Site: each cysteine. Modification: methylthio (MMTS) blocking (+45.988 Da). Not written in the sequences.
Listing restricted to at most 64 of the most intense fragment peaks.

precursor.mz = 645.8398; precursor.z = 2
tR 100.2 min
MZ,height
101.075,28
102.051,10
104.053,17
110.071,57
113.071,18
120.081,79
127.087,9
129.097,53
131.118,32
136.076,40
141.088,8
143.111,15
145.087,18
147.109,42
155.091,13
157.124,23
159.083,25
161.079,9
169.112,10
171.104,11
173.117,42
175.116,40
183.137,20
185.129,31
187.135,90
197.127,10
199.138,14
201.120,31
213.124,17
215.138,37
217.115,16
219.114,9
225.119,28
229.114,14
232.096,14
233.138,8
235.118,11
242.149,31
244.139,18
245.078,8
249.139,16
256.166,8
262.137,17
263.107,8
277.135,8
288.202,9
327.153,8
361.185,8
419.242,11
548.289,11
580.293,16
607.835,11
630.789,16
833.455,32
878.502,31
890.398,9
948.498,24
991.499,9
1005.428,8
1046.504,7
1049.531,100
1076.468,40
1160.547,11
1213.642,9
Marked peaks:
- 104.053: imm(M)
- 175.116: y1
- 225.119: b2-NH3
- 242.149: b2
- 288.202: y2
- 419.242: y3
- 548.289: y4
- 580.293: y10-H2O^2
- 833.455: y7
- 1049.531: y9
- 1160.547: y10-NH3
Candidate: IQTDSVVEMLR - 99%
Modified residues: none
Monoisotopic mass: 1289.6649 Da
Matched intensity: 21%
Cleavages seen: 6 of 10
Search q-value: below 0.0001
Protein's organism: Gallus gallus
Precursor neutral mass: 1289.665 Da
Stretches of unproven order: I1-Q2, T3-D4, S5-V7

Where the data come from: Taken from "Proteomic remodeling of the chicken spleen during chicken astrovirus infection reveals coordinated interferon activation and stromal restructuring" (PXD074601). Sample from Gallus gallus. Conditions of this sample: strain: specific-pathogen-free White Leghorn; material: spleen; time: 4 days post-infection. The proteins underwent trypsin digestion. Instrument for these spectra: Q Exactive.